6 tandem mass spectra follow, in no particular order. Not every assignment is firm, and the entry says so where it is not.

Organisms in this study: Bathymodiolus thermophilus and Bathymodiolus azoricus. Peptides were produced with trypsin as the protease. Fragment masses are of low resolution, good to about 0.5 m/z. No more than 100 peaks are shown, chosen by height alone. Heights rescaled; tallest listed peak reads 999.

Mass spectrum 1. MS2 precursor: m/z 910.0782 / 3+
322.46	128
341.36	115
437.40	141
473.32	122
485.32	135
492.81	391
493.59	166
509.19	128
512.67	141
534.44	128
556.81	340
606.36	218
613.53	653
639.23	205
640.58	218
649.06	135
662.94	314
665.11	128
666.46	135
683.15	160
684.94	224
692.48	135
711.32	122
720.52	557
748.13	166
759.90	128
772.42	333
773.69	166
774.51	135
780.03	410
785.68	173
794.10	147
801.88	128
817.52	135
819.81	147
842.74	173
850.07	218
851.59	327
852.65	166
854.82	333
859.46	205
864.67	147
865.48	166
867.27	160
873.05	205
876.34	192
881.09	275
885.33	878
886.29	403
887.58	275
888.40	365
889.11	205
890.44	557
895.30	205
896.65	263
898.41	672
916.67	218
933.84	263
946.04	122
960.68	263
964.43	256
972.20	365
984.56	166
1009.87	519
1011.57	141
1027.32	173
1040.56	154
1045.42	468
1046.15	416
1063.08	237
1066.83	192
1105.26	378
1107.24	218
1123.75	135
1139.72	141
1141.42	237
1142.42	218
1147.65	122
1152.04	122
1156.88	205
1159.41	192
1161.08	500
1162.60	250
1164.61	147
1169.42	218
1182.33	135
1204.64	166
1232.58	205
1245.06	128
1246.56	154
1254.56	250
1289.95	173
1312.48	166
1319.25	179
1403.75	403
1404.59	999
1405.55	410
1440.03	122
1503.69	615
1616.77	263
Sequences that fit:
1) TGDKAPMAIVQLVDFDSTEAN[Deamidated]DSTDS (0.90)
Modified residues: deamidation on N21 | Theoretical neutral mass: 2727.2069 Da
Labelled peaks: {"473.32": "b5", "492.81": "b10²⁺", "556.81": "b11²⁺", "613.53": "b12²⁺", "639.23": "y6", "662.94": "b13²⁺", "720.52": "b14²⁺", "772.42": "b8", "794.10": "b15²⁺", "851.59": "b16²⁺", "885.33": "b9", "886.29": "b9+i", "895.30": "b17²⁺", "984.56": "b10", "1009.87": "b19²⁺", "1027.32": "y10", "1045.42": "b20²⁺", "1254.56": "b24²⁺", "1312.48": "b25²⁺", "1404.59": "y13", "1405.55": "y13+i", "1503.69": "y14", "1616.77": "y15"}

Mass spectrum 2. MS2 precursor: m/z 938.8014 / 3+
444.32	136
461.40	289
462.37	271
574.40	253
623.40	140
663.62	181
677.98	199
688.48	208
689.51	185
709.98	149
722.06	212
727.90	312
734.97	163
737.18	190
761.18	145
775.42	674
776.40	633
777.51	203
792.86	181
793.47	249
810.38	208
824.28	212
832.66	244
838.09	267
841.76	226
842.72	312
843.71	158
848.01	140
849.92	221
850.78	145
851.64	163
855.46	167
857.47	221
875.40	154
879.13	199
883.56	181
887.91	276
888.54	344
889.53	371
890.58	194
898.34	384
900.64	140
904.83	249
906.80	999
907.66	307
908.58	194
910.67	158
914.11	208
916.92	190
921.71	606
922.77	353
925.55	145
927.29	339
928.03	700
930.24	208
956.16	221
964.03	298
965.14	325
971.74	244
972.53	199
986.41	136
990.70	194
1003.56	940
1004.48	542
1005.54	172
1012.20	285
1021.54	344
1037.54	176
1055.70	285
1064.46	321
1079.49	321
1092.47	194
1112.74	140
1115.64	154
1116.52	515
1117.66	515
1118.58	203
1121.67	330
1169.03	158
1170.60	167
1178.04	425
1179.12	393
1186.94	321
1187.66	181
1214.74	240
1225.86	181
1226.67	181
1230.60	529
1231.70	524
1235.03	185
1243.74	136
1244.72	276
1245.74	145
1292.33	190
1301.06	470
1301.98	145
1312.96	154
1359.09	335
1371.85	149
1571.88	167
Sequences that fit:
1) VDGGGGTDTLKLEGGNLNLDLSNINN[Deamidated]GR (0.70)
2) VDGGGGTDTLKLEGGNLNLDLSNIN[Deamidated]NGR (0.15)
3) VDGGGGTDTLKLEGGNLNLDLSN[Deamidated]INNGR (0.10)
Labelled peaks (first sequence): {"461.40": "y4", "574.40": "y5", "688.48": "y6", "775.42": "y7", "792.86": "b17²⁺", "849.92": "b18²⁺", "855.46": "b10-H2O", "888.54": "y8", "906.80": "b19²⁺", "964.03": "b20²⁺", "971.74": "y18²⁺", "1003.56": "y9", "1004.48": "y9+i", "1064.46": "b22²⁺", "1116.52": "y10", "1178.04": "b24²⁺", "1186.94": "y22²⁺", "1225.86": "b25-H2O²⁺", "1226.67": "b13-NH3", "1230.60": "y11", "1243.74": "b13 or y24²⁺", "1292.33": "b26²⁺", "1301.06": "y26²⁺", "1571.88": "y15"}

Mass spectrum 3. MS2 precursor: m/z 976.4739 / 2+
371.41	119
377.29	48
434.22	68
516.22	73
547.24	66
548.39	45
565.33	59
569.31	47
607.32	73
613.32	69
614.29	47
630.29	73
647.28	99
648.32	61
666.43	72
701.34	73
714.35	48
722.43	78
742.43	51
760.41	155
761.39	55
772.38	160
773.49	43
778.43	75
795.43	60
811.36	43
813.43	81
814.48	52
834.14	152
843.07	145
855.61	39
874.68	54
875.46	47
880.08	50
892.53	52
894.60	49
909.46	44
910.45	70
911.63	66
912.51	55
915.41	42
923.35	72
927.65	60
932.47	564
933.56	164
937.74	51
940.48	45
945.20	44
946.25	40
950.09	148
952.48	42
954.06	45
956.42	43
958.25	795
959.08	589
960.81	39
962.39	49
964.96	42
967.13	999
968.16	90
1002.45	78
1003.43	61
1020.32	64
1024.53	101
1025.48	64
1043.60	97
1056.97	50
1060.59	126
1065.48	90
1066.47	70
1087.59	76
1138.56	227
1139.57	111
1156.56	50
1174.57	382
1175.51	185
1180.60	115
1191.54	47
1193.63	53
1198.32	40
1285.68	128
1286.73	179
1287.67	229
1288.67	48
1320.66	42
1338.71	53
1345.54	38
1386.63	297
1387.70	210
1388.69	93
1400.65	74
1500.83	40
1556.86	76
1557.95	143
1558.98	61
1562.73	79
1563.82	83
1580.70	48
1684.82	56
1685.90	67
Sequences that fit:
1) EHQGLTFNTYFNQPVR with an M+1 precursor (0.99)
Modified residues: none | Theoretical neutral mass: 1949.9384 Da
Labelled peaks: {"371.41": "y3", "377.29": "b3-H2O", "434.22": "b4-H2O", "547.24": "b5-H2O", "565.33": "b5", "613.32": "y5", "666.43": "b6", "742.43": "y6-H2O", "760.41": "y6", "761.39": "y6+i", "795.43": "b7-H2O", "813.43": "b7", "814.48": "b7+i", "834.14": "y14-H2O²⁺", "843.07": "y14²⁺", "909.46": "b8-H2O", "910.45": "b8-NH3", "923.35": "y7", "967.13": "precursor-H2O²⁺", "1024.53": "y8", "1025.48": "y8+i", "1138.56": "y9", "1139.57": "y9+i", "1174.57": "b10-NH3", "1175.51": "b10-NH3+i", "1191.54": "b10", "1285.68": "y10", "1320.66": "b11-H2O", "1338.71": "b11", "1386.63": "y11", "1387.70": "y11+i", "1556.86": "y13", "1562.73": "b13-H2O", "1580.70": "b13", "1684.82": "y14", "1685.90": "y14+i"}

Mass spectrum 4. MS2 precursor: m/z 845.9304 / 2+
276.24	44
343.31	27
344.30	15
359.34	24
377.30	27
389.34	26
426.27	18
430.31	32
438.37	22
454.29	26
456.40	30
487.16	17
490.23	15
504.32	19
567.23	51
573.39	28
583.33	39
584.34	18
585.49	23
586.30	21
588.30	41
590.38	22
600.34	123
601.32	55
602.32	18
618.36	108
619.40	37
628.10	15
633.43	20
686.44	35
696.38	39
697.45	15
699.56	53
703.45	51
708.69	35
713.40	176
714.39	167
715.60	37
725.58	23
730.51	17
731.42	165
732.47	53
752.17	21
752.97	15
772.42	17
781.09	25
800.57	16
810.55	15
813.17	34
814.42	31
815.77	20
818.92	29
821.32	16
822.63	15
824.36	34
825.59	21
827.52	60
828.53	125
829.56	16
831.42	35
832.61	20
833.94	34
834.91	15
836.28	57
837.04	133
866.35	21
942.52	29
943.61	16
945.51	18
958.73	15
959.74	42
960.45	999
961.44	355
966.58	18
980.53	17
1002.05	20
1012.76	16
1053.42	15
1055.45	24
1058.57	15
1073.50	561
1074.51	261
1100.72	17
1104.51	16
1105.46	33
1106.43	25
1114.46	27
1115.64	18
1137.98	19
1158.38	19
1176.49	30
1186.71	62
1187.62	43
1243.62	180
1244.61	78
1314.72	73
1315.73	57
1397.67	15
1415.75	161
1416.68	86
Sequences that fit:
1) FQTAGIIPTEQ[Deamidated]DIEK (0.99)
Modified residues: deamidation on Q11 | Theoretical neutral mass: 1689.8461 Da
Labelled peaks: {"359.34": "b3-H2O", "377.30": "b3", "389.34": "y3", "430.31": "b4-H2O", "504.32": "y4", "590.38": "a6", "600.34": "b6-H2O", "618.36": "b6", "619.40": "b6+i", "633.43": "y5", "703.45": "a7", "713.40": "b7-H2O", "731.42": "b7", "732.47": "b7+i", "828.53": "b8", "829.56": "b8+i", "837.04": "precursor-H2O²⁺", "942.52": "y8-H2O", "943.61": "y8-H2O+i", "960.45": "y8", "961.44": "y8+i", "1058.57": "b10", "1073.50": "y9", "1074.51": "y9+i", "1186.71": "y10", "1187.62": "b11", "1243.62": "y11", "1244.61": "y11+i", "1314.72": "y12", "1315.73": "y12+i", "1415.75": "y13 or b13"}

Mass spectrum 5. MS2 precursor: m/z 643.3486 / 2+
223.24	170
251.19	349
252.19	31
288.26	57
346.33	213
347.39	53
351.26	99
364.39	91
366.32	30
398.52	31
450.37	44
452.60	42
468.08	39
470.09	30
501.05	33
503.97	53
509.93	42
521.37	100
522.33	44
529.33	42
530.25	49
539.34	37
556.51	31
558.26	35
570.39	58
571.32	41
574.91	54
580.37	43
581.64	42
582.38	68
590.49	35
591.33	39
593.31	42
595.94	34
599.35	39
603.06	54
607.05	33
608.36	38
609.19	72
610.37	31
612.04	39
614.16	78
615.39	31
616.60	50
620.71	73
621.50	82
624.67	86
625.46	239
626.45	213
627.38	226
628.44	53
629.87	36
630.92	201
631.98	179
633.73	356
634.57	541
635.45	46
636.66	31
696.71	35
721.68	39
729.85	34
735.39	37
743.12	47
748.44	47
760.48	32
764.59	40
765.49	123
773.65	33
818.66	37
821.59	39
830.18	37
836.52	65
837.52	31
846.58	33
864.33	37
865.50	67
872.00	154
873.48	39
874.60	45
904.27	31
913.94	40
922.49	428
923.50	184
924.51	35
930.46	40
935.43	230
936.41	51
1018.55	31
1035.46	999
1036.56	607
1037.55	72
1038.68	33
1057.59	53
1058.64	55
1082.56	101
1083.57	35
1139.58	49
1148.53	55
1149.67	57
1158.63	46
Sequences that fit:
1) HLLGTQN[Deamidated]AVFGK (0.65)
2) HLLGTQ[Deamidated]NAVFGK (0.35)
Labelled peaks (first sequence): {"223.24": "a2", "251.19": "b2", "346.33": "b3-H2O", "351.26": "y3", "364.39": "b3", "450.37": "y4", "521.37": "y5", "634.57": "precursor-H2O²⁺", "748.44": "b7-NH3", "765.49": "b7", "836.52": "b8", "837.52": "b8+i", "865.50": "y8", "922.49": "y9", "923.50": "y9+i", "935.43": "b9", "936.41": "b9+i", "1018.55": "y10-NH3", "1035.46": "y10", "1036.56": "y10+i", "1082.56": "b10", "1083.57": "b10+i", "1139.58": "b11"}

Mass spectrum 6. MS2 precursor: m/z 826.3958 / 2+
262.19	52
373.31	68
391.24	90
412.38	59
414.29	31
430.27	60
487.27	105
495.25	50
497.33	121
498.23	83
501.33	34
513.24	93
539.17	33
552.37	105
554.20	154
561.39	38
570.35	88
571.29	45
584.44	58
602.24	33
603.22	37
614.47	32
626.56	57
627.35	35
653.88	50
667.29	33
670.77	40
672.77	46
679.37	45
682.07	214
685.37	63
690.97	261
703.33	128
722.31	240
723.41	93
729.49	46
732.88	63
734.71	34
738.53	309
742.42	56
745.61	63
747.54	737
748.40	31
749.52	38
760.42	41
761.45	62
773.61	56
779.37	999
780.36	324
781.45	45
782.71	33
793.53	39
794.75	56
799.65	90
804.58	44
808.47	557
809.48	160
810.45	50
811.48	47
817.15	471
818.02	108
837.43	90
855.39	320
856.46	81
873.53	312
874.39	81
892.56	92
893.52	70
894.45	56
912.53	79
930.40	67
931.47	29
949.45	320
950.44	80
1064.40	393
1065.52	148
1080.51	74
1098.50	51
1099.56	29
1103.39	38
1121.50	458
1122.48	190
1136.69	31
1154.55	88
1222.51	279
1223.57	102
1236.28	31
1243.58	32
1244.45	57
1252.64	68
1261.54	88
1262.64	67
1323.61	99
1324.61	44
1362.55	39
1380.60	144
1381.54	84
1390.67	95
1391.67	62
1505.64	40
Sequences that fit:
1) SAIGTTGN[Deamidated]GIGPAYEDK (0.99)
Modified residues: deamidation on N8 | Theoretical neutral mass: 1650.7737 Da
Labelled peaks: {"262.19": "y2", "391.24": "y3", "430.27": "b5", "513.24": "b6-H2O", "552.37": "y11-H2O²⁺", "554.20": "y4", "570.35": "b7-H2O", "685.37": "b8-H2O", "690.97": "y14²⁺", "703.33": "b8", "722.31": "y6", "723.41": "y6+i", "738.53": "y15-H2O²⁺", "742.42": "b9-H2O", "747.54": "y15²⁺", "760.42": "b9", "779.37": "y7", "780.36": "y7+i", "817.15": "precursor-H2O²⁺", "855.39": "b10-H2O", "856.46": "b10-H2O+i", "873.53": "b10", "892.56": "y8", "930.40": "b11", "949.45": "y9", "950.44": "y9+i", "1064.40": "y10", "1065.52": "y10+i", "1080.51": "b13-H2O", "1098.50": "b13", "1099.56": "b13+i", "1103.39": "y11-H2O", "1121.50": "y11", "1122.48": "y11+i", "1222.51": "y12", "1223.57": "y12+i", "1243.58": "b14-H2O", "1261.54": "b14", "1262.64": "b14+i", "1323.61": "y13", "1324.61": "y13+i", "1380.60": "y14", "1381.54": "y14+i", "1390.67": "b15", "1391.67": "b15+i", "1505.64": "b16"}